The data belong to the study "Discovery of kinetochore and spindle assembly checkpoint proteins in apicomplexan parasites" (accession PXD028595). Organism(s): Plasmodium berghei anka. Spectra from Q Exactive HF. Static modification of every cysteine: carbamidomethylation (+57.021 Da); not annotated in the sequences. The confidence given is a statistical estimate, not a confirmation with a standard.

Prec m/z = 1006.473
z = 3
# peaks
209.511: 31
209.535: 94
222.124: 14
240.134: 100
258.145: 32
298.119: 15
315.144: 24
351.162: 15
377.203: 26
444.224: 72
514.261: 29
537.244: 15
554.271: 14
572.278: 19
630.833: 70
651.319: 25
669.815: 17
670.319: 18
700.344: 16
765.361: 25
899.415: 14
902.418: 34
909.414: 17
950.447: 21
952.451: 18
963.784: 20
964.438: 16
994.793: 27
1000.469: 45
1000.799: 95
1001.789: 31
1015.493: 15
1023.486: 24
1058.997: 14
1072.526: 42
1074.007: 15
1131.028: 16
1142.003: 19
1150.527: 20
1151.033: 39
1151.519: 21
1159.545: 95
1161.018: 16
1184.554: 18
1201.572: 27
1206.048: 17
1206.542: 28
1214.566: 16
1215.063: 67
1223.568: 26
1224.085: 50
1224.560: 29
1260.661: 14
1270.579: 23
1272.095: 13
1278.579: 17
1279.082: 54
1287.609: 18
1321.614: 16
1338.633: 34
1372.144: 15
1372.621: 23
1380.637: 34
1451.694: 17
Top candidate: EKWQQGNTFTCSVLHEGLHNHHTEK
Reliability: 99%
Modifications: only the fixed ones
Theoretical neutral mass: 3016.3998 Da
Bond coverage: 18 of 24
Measured neutral mass: 3016.397 Da
Peak identities: 240.134 = b2-H2O, 258.145 = b2, 315.144 = int(WQ), 377.203 = y3, 444.224 = b3, 514.261 = y4, 554.271 = b4-H2O, 572.278 = b4, 651.319 = y5, 669.815 = y11^2+, 670.319 = y11^2+ iso1, 700.344 = b5, 765.361 = y6, 899.415 = y15^2+, 902.418 = y7, 964.438 = b16-H2O^2+, 1000.469 = precursor-H2O^3+, 1000.799 = precursor-NH3^3+, 1015.493 = y8, 1023.486 = y17^2+, 1072.526 = y9, 1074.007 = y18^2+, 1131.028 = y19^2+, 1150.527 = y20-H2O^2+, 1151.033 = y20-NH3^2+, 1151.519 = y20-NH3^2+ iso1, 1159.545 = y20^2+, 1184.554 = y10-NH3, 1201.572 = y10, 1214.566 = y21-H2O^2+, 1215.063 = y21-NH3^2+, 1223.568 = y21^2+, 1224.085 = y21^2+ iso1, 1278.579 = y22-H2O^2+, 1279.082 = y22-NH3^2+, 1287.609 = y22^2+, 1321.614 = y11-NH3, 1338.633 = y11, 1372.144 = y23-NH3^2+, 1451.694 = y12